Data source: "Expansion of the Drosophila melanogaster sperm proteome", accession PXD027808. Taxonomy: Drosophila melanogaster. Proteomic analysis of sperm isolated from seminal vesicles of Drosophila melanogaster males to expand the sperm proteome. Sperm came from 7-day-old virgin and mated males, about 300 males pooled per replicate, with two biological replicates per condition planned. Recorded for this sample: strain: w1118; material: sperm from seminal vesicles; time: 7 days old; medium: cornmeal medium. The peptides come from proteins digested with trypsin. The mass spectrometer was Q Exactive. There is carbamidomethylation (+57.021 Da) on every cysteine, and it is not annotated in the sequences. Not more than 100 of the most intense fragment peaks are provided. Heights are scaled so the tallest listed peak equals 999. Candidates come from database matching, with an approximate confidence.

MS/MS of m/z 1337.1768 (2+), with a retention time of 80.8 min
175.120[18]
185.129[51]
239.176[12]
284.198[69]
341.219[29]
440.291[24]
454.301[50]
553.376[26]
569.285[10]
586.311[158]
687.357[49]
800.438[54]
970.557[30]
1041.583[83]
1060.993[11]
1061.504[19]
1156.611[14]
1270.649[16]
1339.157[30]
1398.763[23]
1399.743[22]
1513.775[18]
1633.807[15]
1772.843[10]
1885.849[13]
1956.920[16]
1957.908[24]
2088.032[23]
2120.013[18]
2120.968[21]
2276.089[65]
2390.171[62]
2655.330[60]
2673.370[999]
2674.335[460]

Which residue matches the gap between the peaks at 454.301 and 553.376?
They sit 99.075 apart, and that matches valine (V) (residue mass 99.068).

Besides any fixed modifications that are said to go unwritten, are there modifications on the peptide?
No, nothing to report.

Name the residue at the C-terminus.
R (arginine).

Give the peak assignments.
175.12,y1 +R
586.31,y5
687.36,y6 +T
800.44,y7 +L
970.56,y9 +GI
1041.58,y10 +A
1156.61,y11 +D
1270.65,y12 +N
1398.76,y13 +K
1513.78,y14 +D
1957.91,y18
2120.97,y19 +Y
1060.99,y19(2+)
2390.17,y22 +IGV
185.13,b2 +AL
284.20,b3 +V
454.30,b5 +IG
553.38,b6 +V
2088.03,b20
569.29,y5-17

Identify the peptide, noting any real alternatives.
* ALVIGVYADEEDKNDAGILTPAGWR: 98%